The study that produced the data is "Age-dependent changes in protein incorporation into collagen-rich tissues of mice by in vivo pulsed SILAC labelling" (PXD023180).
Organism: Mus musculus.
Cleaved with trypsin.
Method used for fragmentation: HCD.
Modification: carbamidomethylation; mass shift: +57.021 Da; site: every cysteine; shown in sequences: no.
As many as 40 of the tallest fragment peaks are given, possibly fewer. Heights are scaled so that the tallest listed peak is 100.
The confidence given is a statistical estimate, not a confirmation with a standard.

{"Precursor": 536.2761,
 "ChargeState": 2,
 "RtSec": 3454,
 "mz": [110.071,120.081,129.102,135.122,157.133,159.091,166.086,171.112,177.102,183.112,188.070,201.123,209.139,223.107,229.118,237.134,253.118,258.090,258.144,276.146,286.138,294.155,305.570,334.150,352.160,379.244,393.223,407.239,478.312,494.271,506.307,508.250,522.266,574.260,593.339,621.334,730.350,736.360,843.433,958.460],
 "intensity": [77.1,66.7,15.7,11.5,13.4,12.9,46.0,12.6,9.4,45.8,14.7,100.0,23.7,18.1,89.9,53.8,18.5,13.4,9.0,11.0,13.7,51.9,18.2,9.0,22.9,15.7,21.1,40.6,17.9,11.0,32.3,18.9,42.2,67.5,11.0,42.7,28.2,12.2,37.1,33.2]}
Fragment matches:
y1 +F	166.086
y2 +G	223.107
y5 +HVD	574.260
y7 +GV	730.350
y8 +L	843.433
y9 +D	958.460
b2 +ID	229.118
a2	201.123
int LG	171.112
int VH-28	209.139
int VH	237.134
int DLG	286.138
int GVH	294.155
int HVD	352.160
int GVHV	393.223
int LGVH	407.239
imm. H	110.071
imm. F	120.081
Proposed sequence: IDLGVHVDGF (firm, 99%)
Mods: none | Monoisotopic mass: 1070.5397 Da | Share of listed intensity explained: 66% | Observed mass: 1070.538 Da | Stretches of unproven order: G4-V5, H6-D8